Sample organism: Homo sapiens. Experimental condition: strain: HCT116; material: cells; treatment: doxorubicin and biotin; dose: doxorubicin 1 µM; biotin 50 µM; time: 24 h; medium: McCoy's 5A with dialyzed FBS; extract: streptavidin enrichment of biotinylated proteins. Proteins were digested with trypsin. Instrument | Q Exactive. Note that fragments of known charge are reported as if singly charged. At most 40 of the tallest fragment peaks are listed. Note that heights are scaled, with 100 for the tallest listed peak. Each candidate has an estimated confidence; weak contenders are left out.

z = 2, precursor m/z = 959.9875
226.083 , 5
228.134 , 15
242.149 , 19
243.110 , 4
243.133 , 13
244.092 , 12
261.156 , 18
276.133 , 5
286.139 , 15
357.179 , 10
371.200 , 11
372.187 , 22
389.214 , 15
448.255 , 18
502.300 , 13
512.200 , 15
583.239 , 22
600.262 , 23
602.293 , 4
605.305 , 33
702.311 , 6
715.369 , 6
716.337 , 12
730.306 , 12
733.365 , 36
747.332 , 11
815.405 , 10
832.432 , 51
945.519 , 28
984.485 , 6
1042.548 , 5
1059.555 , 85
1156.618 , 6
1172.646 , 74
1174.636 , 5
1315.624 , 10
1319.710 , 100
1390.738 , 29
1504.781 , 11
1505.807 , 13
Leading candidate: GDLENAFLNLVQCIQNK (confidence 0.99)
Formula: C83H135N23O27S
Calculated monoisotopic mass: 1917.9618 Da
Mass error: -0.7 ppm
Intensity explained: 90%
Bonds covered: 13 of 16
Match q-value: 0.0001
Neutral mass: 1917.960 Da
Residues the ladder does not order: G1-L3, N16-K17
Peaks accounted for:
261.16  y2
389.21  y3
502.30  y4
605.31  y5
733.37  y6
832.43  y7
945.52  y8
1059.56  y9
1172.65  y10
1319.71  y11
1390.74  y12
1504.78  y13
286.14  b3
600.26  b6
747.33  b7
371.20  y3-H2O
372.19  y3-NH3
716.34  y6-NH3
815.41  y7-NH3
512.20  b5-NH3
583.24  b6-NH3
730.31  b7-NH3
226.08  internal-EN-H2O
228.13  internal-LN
242.15  internal-IQ
243.11  internal-QN
243.13  internal-LE
244.09  internal-EN
357.18  internal-LEN